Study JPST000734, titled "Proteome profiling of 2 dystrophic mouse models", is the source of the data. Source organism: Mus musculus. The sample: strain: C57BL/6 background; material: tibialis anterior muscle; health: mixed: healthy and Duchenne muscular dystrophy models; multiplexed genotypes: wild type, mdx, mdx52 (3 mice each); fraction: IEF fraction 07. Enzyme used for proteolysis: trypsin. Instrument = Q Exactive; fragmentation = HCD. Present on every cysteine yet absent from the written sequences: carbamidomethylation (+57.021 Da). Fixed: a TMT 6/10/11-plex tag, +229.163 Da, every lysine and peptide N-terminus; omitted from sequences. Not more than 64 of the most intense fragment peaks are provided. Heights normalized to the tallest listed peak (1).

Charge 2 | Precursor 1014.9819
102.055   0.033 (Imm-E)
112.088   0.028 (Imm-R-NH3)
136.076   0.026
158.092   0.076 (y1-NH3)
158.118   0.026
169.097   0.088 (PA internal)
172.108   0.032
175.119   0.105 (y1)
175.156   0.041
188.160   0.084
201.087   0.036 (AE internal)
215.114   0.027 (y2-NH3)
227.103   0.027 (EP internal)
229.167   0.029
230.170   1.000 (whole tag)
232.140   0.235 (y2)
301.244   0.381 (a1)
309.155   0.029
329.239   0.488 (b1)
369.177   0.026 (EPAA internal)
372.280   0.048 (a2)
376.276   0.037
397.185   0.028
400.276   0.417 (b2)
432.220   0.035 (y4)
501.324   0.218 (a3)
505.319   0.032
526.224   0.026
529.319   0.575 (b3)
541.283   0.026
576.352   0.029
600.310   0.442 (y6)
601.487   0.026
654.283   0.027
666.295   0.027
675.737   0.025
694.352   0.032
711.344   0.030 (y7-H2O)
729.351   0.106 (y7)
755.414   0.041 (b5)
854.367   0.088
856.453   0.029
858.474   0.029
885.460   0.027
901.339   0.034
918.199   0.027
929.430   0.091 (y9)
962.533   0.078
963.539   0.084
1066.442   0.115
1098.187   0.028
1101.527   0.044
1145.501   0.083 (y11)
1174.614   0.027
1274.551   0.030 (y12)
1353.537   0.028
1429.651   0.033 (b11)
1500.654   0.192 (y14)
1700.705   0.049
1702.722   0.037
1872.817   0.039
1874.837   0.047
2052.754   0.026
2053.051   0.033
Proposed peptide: VAEPEESEAEEPAAEGR, 99%
Chemical formula: C81[13C]4H134N21[15N]O35 | Explained intensity: 77% | Bonds covered: 11 of 16 | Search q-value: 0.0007 | From protein: Matrix-remodeling-associated protein 7 (Mxra7, Q9CZH7) | Protein positions: 73-89 | Measured neutral mass: 2027.949 Da | Residues whose order the peaks leave open: P4-E5, S7-E8, A9-E10, P12-A13, A14-E15